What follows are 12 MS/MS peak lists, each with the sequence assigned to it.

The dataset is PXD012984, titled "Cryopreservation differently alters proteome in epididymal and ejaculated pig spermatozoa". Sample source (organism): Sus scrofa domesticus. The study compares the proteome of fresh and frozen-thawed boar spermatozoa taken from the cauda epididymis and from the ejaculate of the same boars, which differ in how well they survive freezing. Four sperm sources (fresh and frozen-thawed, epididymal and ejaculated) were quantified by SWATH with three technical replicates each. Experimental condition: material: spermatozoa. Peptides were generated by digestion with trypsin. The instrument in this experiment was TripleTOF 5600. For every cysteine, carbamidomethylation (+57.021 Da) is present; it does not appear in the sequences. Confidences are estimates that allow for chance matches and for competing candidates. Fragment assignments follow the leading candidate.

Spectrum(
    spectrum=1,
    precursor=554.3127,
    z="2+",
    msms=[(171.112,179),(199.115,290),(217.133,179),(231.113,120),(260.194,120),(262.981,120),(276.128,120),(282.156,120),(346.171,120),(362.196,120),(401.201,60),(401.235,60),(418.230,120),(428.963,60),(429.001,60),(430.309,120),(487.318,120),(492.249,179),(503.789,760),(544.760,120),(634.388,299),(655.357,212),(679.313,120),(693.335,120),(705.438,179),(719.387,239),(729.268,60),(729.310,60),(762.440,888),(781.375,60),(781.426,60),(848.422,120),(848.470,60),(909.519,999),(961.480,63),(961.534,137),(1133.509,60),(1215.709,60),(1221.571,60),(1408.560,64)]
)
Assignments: a2 (171.112) | y2 (260.194) | b3 (346.171) | y4 (430.309) | y5 (487.318) | y10^2 (503.789) | y6 (634.388) | y7 (705.438) | y8 (762.440) | b9 (848.422) | y9 (909.519)
What it could be:
1. TPFGAFGGLLK, 99%
Bond coverage: 8 of 10
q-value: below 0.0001
Protein's organism: Sus scrofa

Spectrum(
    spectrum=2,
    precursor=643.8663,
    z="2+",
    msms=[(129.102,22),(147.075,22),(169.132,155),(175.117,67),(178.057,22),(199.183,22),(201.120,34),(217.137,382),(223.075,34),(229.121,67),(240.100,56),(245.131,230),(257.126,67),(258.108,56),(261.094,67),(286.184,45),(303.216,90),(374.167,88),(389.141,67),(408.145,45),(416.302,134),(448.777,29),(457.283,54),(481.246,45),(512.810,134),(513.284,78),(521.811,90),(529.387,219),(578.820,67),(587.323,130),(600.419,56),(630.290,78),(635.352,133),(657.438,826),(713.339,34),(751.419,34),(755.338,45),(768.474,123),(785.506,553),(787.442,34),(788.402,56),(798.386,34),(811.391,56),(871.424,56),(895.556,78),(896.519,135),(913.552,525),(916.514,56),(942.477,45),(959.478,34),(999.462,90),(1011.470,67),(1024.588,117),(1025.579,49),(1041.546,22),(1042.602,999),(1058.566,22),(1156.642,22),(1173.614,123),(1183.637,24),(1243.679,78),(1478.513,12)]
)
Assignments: y1 (175.117) | a2 (217.137) | internal-EQ-H2O (240.100) | b2 (245.131) | internal-QQ (257.126) | internal-EQ (258.108) | y2-NH3 (286.184) | y2 (303.216) | b3 (374.167) | y3 (416.302) | y8-NH3^2 (448.777) | y8^2 (457.283) | y9-NH3^2 (513.284) | y9^2 (521.811) | y4 (529.387) | y10-NH3^2 (578.820) | y10^2 (587.323) | y5 (600.419) | b5 (630.290) | prec-NH3^2 (635.352) | y6 (657.438) | y7-NH3 (768.474) | y7 (785.506) | b8 (871.424) | y8-NH3 (896.519) | y8 (913.552) | y9-H2O (1024.588) | y9-NH3 (1025.579) | y9 (1042.602)
What it could be:
1. LMEQQGALLKR, 99%
Bond coverage: 10 of 10
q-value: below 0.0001

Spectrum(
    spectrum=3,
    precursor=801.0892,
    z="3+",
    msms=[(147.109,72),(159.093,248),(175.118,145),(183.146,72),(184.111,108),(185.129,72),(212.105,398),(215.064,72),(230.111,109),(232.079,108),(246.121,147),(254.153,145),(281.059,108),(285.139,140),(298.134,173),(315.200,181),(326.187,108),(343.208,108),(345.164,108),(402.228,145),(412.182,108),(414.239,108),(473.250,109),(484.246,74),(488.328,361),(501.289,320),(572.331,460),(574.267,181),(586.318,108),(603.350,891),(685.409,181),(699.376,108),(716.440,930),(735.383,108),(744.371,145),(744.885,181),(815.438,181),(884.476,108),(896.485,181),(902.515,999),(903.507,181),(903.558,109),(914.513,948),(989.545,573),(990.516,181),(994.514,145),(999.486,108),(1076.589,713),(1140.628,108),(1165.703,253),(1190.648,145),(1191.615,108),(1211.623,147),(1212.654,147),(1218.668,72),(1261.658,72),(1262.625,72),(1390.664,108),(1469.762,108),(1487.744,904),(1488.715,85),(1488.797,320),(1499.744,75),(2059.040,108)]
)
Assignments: immonium W (159.093) | y1 (175.118) | internal-AL (185.129) | b3-H2O (212.105) | b3 (230.111) | internal-PEAN (412.182) | b5 (414.239) | y4 (488.328) | internal-CLKV (501.289) | b6 (574.267) | y5-NH3 (586.318) | y5 (603.350) | y6 (716.440) | y13-H2O^2 (735.383) | y13^2 (744.371) | b8 (815.438) | b9-H2O (896.485) | y7 (902.515) | b9 (914.513) | y8 (989.545) | y17^2 (994.514) | b19-NH3^2 (999.486) | y9 (1076.589) | b11 (1140.628) | b12 (1211.623) | y11 (1261.658) | y13-H2O (1469.762) | y13 (1487.744) | b15 (1499.744) | y18 (2059.040)
What it could be:
1. ASALACLKVPEANSSWLDTVIR, 99%
Bond coverage: 15 of 21
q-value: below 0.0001

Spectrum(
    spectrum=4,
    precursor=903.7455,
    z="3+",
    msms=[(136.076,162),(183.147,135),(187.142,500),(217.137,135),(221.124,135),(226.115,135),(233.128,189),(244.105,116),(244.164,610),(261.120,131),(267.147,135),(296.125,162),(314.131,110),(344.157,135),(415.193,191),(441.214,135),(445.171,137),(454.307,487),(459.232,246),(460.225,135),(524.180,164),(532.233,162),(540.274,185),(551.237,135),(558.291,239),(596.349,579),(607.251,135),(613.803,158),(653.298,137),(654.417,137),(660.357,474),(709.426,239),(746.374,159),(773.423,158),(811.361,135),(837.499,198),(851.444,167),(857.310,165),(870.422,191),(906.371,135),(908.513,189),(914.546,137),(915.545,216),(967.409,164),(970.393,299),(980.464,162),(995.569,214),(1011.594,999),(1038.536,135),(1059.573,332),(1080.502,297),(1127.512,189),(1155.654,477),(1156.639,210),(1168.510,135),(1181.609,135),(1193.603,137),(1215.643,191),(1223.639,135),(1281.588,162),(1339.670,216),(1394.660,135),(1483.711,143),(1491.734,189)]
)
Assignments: immonium Y (136.076) | y5 (660.357) | y6 (773.423) | y7-CH4SO (837.499) | b6 (857.310) | y15^2 (870.422) | b7 (970.393) | y9-CH4SO (995.569) | y9 (1059.573) | y21^2 (1281.588)
What it could be:
1. M(ox)CSEFWLPDTFGYSAQLPQIM(ox)R, 90%
Bond coverage: 6 of 21
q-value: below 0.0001

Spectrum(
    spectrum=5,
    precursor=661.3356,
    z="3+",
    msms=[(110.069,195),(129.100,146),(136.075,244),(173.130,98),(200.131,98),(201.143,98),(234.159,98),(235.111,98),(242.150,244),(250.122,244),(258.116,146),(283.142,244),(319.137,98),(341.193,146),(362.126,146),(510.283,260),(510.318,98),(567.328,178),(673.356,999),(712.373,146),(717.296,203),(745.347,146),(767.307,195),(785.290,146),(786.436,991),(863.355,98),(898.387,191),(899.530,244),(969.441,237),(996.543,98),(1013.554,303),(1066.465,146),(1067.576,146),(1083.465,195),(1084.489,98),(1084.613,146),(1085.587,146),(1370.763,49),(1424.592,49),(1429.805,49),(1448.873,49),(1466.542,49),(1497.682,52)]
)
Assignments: immonium Y (136.075) | a2 (250.122) | y4 (510.283) | y5 (673.356) | b6-H2O (767.307) | y6 (786.436) | b7 (898.387) | y7 (899.530) | b8 (969.441) | y8-NH3 (996.543) | y8 (1013.554) | b9-NH3 (1066.465) | y9-NH3 (1067.576) | b9 (1083.465) | y9 (1084.613)
What it could be:
1. NYQEYSLANIIYYSLK, 90%
Bond coverage: 6 of 15
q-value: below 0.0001
Protein's organism: Sus scrofa

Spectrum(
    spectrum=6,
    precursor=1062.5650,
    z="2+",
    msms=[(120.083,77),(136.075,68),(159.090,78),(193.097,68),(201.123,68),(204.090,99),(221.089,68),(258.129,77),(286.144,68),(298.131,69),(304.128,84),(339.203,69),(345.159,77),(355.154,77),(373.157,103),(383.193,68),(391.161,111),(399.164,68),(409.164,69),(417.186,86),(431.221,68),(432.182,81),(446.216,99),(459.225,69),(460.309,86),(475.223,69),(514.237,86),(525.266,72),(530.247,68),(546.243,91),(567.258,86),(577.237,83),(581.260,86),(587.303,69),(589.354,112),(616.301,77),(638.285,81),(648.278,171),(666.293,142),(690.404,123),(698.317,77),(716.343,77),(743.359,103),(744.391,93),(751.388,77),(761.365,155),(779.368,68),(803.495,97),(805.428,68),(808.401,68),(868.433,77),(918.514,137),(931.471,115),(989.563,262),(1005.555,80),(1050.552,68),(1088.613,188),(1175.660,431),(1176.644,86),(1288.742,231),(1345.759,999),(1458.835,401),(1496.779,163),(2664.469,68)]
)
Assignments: immonium Y (136.075) | immonium W (159.090) | a2 (193.097) | internal-LS (201.123) | b2 (221.089) | b3-H2O (304.128) | b4-H2O (391.161) | b4 (409.164) | y4 (460.309) | b5-H2O (577.237) | y5 (589.354) | b6-H2O (648.278) | b6 (666.293) | y6 (690.404) | b7-H2O (761.365) | b7 (779.368) | y7 (803.495) | y8 (918.514) | b9-H2O (931.471) | y9 (989.563) | y10 (1088.613) | y11 (1175.660) | y12 (1288.742) | y13 (1345.759) | y14 (1458.835)
What it could be:
1. GYTSWAIGLSVADLTESILK, 99%
Bond coverage: 13 of 19
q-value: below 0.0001
Protein's organism: Sus scrofa

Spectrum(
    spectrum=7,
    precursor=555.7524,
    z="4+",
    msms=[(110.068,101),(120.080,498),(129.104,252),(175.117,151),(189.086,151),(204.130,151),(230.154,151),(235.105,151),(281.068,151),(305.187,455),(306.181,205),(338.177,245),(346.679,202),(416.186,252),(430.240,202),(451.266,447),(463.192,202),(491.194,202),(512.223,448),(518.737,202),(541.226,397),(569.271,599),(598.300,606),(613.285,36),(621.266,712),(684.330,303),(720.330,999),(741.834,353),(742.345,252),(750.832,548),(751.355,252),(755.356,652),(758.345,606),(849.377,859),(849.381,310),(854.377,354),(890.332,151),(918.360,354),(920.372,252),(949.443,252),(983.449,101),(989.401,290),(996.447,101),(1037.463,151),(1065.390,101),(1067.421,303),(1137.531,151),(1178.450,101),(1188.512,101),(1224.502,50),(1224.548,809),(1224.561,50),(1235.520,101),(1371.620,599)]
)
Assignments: immonium F (120.080) | y1-H2O (129.104) | internal-ST (189.086) | y2 (204.130) | b2 (230.154) | y3 (305.187) | b8-H2O^2 (416.186) | y10^2 (518.737) | y11^2 (569.271) | b6 (621.266) | y6 (684.330) | b7 (720.330) | y14-H2O^2 (741.834) | y14^2 (750.832) | y7 (755.356) | b8 (849.377) | y9 (949.443) | b9 (996.447) | b20^2 (1037.463) | y11 (1137.531) | y12 (1224.548) | y13 (1371.620)
What it could be:
1. TKSCSGVEFSTSGHAYTDTGK, 99%
Bond coverage: 13 of 20
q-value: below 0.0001

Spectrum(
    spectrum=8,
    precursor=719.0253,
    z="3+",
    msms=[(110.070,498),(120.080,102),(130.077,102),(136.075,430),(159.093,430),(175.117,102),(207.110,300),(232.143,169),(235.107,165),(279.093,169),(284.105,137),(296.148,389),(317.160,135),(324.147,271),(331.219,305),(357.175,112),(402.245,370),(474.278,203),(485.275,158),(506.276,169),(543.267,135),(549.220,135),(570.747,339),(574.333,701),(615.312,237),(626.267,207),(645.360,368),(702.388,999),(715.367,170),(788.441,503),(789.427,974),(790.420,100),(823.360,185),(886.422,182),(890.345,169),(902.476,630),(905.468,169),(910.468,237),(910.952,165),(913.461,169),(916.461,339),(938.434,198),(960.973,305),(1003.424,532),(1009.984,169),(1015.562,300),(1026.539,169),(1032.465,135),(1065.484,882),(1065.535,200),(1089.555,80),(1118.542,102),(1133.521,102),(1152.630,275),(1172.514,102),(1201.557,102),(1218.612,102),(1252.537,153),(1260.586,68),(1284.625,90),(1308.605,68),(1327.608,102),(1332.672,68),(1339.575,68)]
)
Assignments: immonium H (110.070) | immonium F (120.080) | immonium Y (136.075) | immonium W (159.093) | y1 (175.117) | a2 (296.148) | b2 (324.147) | b9^2 (570.747) | y7 (788.441) | b7 (890.345) | y8 (902.476) | y16^2 (916.461) | b8 (1003.424) | y9 (1015.562) | y10 (1152.630)
What it could be:
1. HWNSSDYLHLNPANFAIR, 90%
Bond coverage: 7 of 17
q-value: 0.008
Protein's organism: Sus scrofa

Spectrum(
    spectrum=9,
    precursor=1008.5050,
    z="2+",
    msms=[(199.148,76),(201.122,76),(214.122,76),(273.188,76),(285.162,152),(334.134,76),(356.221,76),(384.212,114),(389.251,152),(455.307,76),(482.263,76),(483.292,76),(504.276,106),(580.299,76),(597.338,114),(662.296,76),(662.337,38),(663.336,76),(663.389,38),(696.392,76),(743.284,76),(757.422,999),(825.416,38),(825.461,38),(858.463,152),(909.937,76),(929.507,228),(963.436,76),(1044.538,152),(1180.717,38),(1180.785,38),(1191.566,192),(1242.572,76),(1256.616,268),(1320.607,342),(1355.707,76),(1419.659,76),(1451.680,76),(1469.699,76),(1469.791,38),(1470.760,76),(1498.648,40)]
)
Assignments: y3 (389.251) | internal-PGVDL (482.263) | b5 (483.292) | y4 (504.276) | b6-NH3 (580.299) | b6 (597.338) | b7 (696.392) | y7 (757.422) | b8 (825.461) | y8 (858.463) | y9 (929.507) | y10 (1044.538) | y11 (1191.566) | b12-NH3 (1242.572) | y12-CH4SO (1256.616) | y12 (1320.607) | y13 (1419.659)
What it could be:
1. VVGQVNVEM(ox)DATPGVDLTR, 99%
Bond coverage: 10 of 18
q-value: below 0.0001

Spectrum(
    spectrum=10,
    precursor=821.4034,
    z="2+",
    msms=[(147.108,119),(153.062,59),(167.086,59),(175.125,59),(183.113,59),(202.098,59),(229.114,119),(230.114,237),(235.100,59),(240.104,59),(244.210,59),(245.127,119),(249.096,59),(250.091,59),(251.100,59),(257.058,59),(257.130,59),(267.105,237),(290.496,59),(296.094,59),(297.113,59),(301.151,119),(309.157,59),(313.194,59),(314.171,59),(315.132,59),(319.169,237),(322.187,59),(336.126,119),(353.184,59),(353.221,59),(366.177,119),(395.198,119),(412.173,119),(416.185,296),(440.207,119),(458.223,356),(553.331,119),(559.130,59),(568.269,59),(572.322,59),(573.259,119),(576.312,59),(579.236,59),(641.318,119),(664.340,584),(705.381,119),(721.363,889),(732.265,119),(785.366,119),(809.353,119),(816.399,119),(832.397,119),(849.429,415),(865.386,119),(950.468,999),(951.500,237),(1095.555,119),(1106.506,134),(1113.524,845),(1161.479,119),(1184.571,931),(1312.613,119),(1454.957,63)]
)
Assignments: b2 (229.114) | internal-TQ (230.114) | internal-TQA (301.151) | y3 (319.169) | b4-H2O (440.207) | b4 (458.223) | y6 (664.340) | y7 (721.363) | y8-NH3 (832.397) | y8 (849.429) | y9 (950.468) | y10 (1113.524) | y11 (1184.571) | y12 (1312.613)
What it could be:
1. IDTQAYTQGPTFSGR, 90%
Bond coverage: 9 of 14
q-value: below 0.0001

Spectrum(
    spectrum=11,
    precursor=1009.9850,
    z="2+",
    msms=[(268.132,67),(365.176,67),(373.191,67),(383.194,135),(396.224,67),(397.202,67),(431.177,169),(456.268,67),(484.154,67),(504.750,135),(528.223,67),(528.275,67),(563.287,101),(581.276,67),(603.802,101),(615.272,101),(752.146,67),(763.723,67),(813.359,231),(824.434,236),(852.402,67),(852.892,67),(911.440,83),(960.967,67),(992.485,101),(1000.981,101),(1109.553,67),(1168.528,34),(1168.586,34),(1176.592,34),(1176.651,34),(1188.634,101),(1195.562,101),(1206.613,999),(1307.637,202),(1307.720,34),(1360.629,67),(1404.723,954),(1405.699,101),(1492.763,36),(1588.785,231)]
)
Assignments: internal-PSPT (383.194) | b4 (431.177) | y10^2 (504.750) | b5 (528.223) | y12^2 (603.802) | b6 (615.272) | b8 (813.359) | y8 (824.434) | y17^2 (852.402) | prec-H2O^2 (1000.981) | y11 (1109.553) | b12 (1195.562) | y12 (1206.613) | y13 (1307.637) | y14 (1404.723) | y16 (1588.785)
What it could be:
1. SDLDPSPTPTPSPSPSPSPR, 90%
Bond coverage: 9 of 19
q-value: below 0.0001

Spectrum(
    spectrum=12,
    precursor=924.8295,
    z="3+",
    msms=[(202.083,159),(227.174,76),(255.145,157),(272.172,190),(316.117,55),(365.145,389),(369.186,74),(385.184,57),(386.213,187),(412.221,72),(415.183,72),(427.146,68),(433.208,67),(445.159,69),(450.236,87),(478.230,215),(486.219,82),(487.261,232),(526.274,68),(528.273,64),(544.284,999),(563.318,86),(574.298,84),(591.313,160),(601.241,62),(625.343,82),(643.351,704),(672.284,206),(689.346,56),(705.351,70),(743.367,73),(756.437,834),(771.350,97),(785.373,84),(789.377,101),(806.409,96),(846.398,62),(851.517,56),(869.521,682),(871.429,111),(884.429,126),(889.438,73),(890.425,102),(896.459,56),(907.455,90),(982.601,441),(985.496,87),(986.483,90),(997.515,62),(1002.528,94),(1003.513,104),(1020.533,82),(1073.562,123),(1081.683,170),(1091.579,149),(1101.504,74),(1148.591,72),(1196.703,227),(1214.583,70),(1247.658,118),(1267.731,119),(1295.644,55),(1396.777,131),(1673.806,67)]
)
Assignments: b2 (202.083) | internal-LL (227.174) | y2-NH3 (255.145) | y2 (272.172) | b3 (365.145) | y3-NH3 (369.186) | y3 (386.213) | internal-GVEE (415.183) | internal-EEAD (445.159) | a4 (450.236) | b4 (478.230) | y4 (487.261) | y5-H2O (526.274) | y5 (544.284) | a5 (563.318) | b5 (591.313) | y6-H2O (625.343) | y6 (643.351) | b6 (705.351) | y7 (756.437) | b7-NH3 (789.377) | b7 (806.409) | y8-H2O (851.517) | y8 (869.521) | b8-H2O (889.438) | b8-NH3 (890.425) | b8 (907.455) | y9 (982.601) | b9-H2O (1002.528) | b9-NH3 (1003.513) | b9 (1020.533) | b10-H2O (1073.562) | y10 (1081.683) | b10 (1091.579) | b11 (1148.591) | y11 (1196.703) | b12 (1247.658) | y12 (1267.731) | y13 (1396.777) | b16-H2O (1673.806)
What it could be:
1. SNYLLNTTIAGVEEADVILLVGTNPR, 99%
Bond coverage: 23 of 25
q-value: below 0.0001
Protein's organism: Sus scrofa